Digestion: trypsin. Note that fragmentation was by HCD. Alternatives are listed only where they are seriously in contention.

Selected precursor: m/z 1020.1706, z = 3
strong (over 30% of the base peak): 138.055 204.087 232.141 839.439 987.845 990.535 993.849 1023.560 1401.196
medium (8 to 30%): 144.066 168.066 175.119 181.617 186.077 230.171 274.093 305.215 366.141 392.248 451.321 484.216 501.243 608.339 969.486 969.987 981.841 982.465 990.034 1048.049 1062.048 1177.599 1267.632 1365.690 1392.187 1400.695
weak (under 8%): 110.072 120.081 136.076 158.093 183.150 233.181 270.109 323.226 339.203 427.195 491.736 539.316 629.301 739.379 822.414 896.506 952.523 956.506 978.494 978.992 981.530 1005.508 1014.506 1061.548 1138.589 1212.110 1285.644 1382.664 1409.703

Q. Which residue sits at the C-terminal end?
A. The residue is arginine (R).

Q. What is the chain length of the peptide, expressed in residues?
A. The peptide has 24 residues.

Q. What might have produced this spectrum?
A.
* (+304.21)-SFS(+79.97)MQDLTLIRDEDALPLQGPDGR (secure)

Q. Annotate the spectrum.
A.
| m/z | ion |
|---|---|
| 232.14 | y2 |
| 1023.56 | y10 |
| 839.44 | y8 |
| 969.99 | b14-98^2+ M+1 |
| 990.03 | y18^2+ |
| 501.24 | y5 |
| 305.22 | intact tag |
| 392.25 | b1 |
| 982.47 | b6-98 |
| 175.12 | y1 |
| 1267.63 | y12 |
| 608.34 | b3-98 |
| 969.49 | b14-98^2+ |
| 484.22 | y5-17 |
| 120.08 | Imm-F |
| 1382.66 | y13 |
| 1138.59 | y11 |
| 739.38 | b4-98 |
| 822.41 | y8-17 |
| 952.52 | y9 |
| 270.11 | GPD internal |
| 539.32 | b2 |
| 1061.55 | b16-98^2+ |
| 158.09 | y1-17 |
| 427.20 | y4-17 |
| 629.30 | y6 |
| 339.20 | PLQ internal |
| 981.53 | y18-17^2+ |